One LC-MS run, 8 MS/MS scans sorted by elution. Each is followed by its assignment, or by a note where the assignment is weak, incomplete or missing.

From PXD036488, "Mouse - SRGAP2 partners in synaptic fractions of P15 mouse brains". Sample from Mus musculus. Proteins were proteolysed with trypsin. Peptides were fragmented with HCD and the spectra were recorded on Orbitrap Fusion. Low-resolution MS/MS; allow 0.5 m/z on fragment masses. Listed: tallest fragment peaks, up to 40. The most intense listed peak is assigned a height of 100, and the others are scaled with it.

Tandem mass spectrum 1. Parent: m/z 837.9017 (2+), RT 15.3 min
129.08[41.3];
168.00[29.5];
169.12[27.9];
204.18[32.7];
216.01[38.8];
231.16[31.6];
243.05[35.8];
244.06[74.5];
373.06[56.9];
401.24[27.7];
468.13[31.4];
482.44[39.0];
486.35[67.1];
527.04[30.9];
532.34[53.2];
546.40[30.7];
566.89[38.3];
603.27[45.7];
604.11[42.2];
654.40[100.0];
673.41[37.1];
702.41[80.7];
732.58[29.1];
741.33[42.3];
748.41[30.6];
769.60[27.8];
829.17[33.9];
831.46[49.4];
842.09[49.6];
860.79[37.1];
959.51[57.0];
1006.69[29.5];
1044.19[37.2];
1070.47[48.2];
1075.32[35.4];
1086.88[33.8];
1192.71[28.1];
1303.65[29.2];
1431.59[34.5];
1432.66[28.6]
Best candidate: NEETNQQEVANSLAK (almost certain)
Matched intensity: 38%
Taxon: Mus musculus
Peak annotations:
m/z 532.34: y5
m/z 603.27: y6
m/z 702.41: y7
m/z 831.46: y8
m/z 959.51: y9
m/z 1431.59: y13
m/z 244.06: b2
m/z 373.06: b3
m/z 129.08: y1-H2O
m/z 401.24: y4-NH3
m/z 216.01: a2
m/z 829.17: parent-H2O^2
m/z 1432.66: y13 iso1

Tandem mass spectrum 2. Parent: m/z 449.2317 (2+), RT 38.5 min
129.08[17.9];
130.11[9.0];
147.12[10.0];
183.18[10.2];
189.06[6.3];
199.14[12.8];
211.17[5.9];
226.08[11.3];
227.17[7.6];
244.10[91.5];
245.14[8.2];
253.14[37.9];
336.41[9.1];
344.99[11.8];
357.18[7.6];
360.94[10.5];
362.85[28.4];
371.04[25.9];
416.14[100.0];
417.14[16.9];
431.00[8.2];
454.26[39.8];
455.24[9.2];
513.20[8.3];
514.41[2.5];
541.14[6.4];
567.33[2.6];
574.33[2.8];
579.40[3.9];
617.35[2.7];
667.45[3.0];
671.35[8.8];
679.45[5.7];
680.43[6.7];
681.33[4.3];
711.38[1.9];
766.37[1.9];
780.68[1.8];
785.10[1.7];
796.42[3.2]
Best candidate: no confident match

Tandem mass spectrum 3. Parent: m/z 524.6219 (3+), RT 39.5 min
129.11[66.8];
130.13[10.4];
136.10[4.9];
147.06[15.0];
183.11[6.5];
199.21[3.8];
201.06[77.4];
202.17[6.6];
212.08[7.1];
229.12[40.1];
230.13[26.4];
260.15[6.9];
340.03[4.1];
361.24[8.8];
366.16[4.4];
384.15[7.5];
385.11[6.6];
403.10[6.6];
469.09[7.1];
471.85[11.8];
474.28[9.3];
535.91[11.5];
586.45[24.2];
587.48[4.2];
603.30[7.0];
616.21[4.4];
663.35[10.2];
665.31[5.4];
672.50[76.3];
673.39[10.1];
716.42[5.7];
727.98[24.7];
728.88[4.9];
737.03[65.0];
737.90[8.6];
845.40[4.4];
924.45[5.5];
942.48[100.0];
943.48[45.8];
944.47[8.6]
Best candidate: KMYLSGYGVELAIK (less likely); else ILELQDTGDLDVLK (less likely)
Peak annotations, assuming the first:
m/z 147.06: y1
m/z 672.50: y6
m/z 212.08: b3^2
m/z 129.11: y1-H2O
m/z 663.35: b6-NH3
m/z 136.10: immonium Y
m/z 673.39: y6 iso1

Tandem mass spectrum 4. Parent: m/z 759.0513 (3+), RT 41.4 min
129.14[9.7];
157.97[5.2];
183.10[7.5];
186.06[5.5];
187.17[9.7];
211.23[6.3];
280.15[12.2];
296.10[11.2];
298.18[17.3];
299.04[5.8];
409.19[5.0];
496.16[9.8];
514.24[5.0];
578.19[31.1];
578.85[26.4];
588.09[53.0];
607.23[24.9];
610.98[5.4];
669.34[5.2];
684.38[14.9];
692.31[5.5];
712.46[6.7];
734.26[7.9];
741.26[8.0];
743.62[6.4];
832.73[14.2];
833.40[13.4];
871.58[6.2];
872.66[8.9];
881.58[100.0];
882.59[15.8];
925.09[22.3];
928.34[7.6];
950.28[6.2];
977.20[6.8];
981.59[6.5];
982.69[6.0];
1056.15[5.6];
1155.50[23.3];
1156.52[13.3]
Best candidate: ESPLSPPTVPDPGGATPGSARER (highly likely)
Matched intensity: 57%
Taxon: Mus musculus
Peak annotations:
m/z 1155.50: y12
m/z 578.19: y12^2
m/z 684.38: y14^2
m/z 734.26: y15^2
m/z 832.73: y17^2
m/z 881.58: y18^2
m/z 588.09: y18^3
m/z 925.09: y19^2
m/z 981.59: y20^2
m/z 296.10: b3-H2O
m/z 409.19: b4-H2O
m/z 496.16: b5-H2O
m/z 872.66: y18-H2O^2 or b19^2
m/z 1156.52: y12 iso1

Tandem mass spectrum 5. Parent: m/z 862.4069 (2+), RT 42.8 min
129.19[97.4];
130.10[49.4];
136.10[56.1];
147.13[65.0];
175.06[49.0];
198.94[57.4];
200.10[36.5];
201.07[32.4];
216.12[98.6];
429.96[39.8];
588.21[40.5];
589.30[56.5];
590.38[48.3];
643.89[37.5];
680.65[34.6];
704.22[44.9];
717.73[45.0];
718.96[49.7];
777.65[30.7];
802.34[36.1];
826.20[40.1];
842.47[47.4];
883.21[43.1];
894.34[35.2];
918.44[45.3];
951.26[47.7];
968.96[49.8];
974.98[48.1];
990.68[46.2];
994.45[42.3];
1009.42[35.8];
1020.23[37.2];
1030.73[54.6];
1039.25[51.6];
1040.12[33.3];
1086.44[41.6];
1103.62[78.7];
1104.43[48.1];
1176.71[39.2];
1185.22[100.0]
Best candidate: unassigned

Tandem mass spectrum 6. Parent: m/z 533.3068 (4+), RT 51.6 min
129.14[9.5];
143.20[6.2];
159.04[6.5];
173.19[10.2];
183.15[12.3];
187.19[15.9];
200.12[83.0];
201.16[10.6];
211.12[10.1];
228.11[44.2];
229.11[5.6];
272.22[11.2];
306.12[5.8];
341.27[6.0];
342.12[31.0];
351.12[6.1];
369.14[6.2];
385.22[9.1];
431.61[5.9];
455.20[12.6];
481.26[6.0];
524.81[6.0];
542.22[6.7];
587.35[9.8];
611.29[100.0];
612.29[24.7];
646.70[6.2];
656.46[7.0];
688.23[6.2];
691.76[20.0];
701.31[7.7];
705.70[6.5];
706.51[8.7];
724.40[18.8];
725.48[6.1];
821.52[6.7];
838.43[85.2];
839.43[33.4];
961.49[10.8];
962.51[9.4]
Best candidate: not identified

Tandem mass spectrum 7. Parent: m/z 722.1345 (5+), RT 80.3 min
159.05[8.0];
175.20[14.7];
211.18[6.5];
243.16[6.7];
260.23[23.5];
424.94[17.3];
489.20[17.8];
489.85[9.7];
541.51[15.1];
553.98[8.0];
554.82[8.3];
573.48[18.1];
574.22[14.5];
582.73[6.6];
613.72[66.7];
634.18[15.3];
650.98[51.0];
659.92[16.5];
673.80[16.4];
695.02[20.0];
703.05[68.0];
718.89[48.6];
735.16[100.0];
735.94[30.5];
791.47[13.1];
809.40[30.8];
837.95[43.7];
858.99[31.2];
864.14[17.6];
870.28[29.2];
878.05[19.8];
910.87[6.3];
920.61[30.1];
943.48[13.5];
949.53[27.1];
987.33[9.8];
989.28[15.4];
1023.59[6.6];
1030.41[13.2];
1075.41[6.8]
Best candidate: no confident match

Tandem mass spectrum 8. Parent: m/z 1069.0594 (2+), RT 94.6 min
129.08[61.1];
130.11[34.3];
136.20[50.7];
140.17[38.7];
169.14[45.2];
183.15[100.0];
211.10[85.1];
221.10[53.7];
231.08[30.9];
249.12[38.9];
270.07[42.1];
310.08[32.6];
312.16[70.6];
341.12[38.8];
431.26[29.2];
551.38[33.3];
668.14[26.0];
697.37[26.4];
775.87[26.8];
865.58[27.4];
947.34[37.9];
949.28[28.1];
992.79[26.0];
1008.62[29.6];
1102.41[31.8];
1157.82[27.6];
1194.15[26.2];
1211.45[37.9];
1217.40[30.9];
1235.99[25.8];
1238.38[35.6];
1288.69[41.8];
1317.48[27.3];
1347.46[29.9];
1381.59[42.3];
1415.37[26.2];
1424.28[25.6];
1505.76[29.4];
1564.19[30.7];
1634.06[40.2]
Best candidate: unassigned